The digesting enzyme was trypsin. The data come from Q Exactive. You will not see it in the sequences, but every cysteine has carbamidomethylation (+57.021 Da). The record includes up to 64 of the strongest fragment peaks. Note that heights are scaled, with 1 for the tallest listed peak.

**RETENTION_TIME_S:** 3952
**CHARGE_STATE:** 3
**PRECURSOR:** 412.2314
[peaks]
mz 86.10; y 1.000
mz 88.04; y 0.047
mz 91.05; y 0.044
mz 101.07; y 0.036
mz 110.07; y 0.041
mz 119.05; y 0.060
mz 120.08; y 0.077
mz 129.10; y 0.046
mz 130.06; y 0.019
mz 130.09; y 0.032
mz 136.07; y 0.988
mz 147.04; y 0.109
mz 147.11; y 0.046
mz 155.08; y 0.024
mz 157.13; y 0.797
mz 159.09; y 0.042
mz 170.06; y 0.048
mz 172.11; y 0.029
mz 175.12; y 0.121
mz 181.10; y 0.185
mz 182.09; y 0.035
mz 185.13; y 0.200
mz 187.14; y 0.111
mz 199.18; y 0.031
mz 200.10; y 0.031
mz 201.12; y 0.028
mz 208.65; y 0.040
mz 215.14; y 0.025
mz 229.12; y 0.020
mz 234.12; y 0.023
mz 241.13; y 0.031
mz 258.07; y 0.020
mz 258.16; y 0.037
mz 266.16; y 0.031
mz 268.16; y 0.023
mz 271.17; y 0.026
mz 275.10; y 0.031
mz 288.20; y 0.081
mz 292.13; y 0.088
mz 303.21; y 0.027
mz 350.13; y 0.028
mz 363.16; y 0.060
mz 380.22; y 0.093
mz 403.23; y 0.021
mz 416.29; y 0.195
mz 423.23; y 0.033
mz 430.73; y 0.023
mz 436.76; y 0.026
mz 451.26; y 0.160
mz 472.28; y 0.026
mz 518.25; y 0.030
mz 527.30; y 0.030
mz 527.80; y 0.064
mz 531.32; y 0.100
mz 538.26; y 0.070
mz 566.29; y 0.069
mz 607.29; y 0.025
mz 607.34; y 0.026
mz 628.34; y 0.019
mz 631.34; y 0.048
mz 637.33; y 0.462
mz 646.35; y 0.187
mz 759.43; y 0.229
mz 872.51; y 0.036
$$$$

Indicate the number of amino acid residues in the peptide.
It contains 10 residues.

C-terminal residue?
The residue is lysine (K).

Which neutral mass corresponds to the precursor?
Result 1233.672 Da; calc: (m/z − 1.00728) × 3.

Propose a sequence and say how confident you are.
YQAILDDLRK (near certain, 99%)

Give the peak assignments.
y1 (147.11); y2 (303.21); y3 (416.29); y3 2+ (208.65); y4 (531.32); y4 2+ (266.16); y5 (646.35); y6 (759.43); y6 2+ (380.22); y7 (872.51); y7 2+ (436.76); y8 2+ (472.28); b2 (292.13); b3 (363.16); y1-H2O (129.10); y1-NH3 (130.09); y5-H2O (628.34); y9-H2O 2+ (527.30); y9-NH3 2+ (527.80); b2-NH3 (275.10); internal AI-CO (157.13); internal QA-CO (172.11); internal AI (185.13); internal QA (200.10); internal LD-CO (201.12); internal LD (229.12); imm(L/I) (86.10); imm(D) (88.04); imm(Q) (101.07); imm(Y) (136.07)

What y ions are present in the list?
y1, y2, y3, y4, y5, y6, y7 and y8.

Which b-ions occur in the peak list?
b2 and b3.